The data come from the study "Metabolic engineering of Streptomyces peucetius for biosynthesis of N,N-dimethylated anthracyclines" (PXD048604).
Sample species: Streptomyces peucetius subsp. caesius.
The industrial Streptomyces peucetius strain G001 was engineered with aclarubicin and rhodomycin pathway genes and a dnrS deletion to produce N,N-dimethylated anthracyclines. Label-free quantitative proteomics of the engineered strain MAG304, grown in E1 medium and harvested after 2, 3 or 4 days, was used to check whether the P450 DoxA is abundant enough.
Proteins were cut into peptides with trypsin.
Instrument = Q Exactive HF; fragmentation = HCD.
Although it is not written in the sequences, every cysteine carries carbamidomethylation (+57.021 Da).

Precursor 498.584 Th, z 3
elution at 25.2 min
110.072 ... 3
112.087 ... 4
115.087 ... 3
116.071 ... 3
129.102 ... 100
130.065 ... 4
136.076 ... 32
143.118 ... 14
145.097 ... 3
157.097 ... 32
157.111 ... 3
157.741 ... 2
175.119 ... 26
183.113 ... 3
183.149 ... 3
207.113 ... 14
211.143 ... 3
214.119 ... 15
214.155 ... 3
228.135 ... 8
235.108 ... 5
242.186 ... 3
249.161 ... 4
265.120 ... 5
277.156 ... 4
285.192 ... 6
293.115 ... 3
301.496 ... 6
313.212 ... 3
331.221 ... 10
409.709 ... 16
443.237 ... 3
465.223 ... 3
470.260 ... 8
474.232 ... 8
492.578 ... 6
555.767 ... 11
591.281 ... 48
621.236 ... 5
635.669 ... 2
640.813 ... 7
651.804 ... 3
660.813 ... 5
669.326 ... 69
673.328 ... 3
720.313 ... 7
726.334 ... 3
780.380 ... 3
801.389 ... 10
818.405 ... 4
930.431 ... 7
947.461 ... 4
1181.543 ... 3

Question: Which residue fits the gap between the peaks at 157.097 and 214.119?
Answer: For a gap of 57.022, the match is glycine (G), with residue mass 57.021.

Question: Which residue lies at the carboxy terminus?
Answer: The residue is arginine (R).

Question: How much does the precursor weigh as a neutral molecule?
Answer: That works out to 1492.730 Da: (m/z − 1.00728) × 3.

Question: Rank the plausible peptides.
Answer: GVGVAYEGAETERR (secure, 99%)

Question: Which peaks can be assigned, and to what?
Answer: 175.119 y1; 331.221 y2; 818.405 y7; 409.709 y7²⁺; 947.461 y8; 474.232 y8²⁺; 555.767 y9²⁺; 1181.543 y10; 591.281 y10²⁺; 640.813 y11²⁺; 669.326 y12²⁺; 157.097 b2; 214.119 b3; 313.212 y2-H2O; 443.237 y3-NH3; 673.328 y5-NH3; 801.389 y7-NH3; 930.431 y8-NH3; 465.223 y8-H2O²⁺; 660.813 y12-NH3²⁺; 651.804 b13-NH3²⁺; 129.102 a2; 492.578 prec-H2O³⁺; 207.113 int AY-CO; 228.135 int GVA; 235.108 int AY; 265.120 int YE-CO; 293.115 int YE; 112.087 imm(R-NH3); 136.076 imm(Y)

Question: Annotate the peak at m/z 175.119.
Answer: You are looking at y1 at m/z 175.119, which corresponds to the last residue (R), charge 1+.

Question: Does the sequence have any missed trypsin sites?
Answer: 1, located after R13.

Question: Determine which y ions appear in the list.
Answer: y1, y2, y7, y8, y9, y10, y11 and y12.